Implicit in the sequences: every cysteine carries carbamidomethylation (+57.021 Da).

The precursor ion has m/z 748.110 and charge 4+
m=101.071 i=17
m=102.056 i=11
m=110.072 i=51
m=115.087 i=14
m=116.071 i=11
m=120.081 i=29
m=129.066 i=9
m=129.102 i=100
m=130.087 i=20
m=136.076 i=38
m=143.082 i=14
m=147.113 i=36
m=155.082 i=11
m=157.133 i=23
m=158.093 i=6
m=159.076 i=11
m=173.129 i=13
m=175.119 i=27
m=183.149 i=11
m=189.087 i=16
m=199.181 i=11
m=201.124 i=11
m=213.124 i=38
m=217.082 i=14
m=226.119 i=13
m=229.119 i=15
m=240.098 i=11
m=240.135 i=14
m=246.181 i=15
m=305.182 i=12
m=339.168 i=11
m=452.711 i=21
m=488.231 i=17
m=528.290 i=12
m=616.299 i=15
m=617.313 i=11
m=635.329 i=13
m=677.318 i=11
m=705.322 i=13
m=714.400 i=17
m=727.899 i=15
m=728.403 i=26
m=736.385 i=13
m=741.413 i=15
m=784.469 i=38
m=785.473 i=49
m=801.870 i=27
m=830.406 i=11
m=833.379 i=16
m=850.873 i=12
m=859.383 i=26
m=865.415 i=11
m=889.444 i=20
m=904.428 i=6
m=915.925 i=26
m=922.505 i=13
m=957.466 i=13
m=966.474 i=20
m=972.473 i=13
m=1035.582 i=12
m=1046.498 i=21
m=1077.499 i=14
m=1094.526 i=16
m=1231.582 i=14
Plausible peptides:
1) SEKCSLQAAAILDANDAHQTETSSSQVK | 0.99
PTMs: only the fixed ones; Bond coverage: 17 of 27; Species: Homo sapiens; Neutral mass: 2988.411 Da; Order not fixed by the main ion series: S1-E2, K3-L6, A14-A17, S23-Q26
Assignments:
y1-H2O 129.102
imm H 110.072
y1 147.113
y15²⁺ 801.870
y16²⁺ 859.383
y17²⁺ 915.925
b10 1046.498
b8²⁺ 452.711
y1-NH3 130.087
y9 966.474
imm Q 101.071
b9²⁺ 488.231
a2 189.087
b7 833.379
y10 1094.526
y11²⁺ 616.299
y2 246.181
y11 1231.582
y10-NH3 1077.499
b2 217.082
y6 635.329
y7 736.385
b6 705.322
y18²⁺ 972.473
y16-NH3²⁺ 850.873
y6-H2O 617.313
y8 865.415
imm E 102.056
b8 904.428

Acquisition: Sample: Homo sapiens. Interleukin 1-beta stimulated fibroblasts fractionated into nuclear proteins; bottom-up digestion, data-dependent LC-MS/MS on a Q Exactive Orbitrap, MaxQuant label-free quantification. Recorded for this sample: material: fibroblast cells; treatment: interleukin 1-beta; extract: nuclear protein fraction; method: data-dependent LC-MS/MS, Q Exactive, label-free. Cleavage enzyme: trypsin. Tandem mass spectra were obtained by HCD.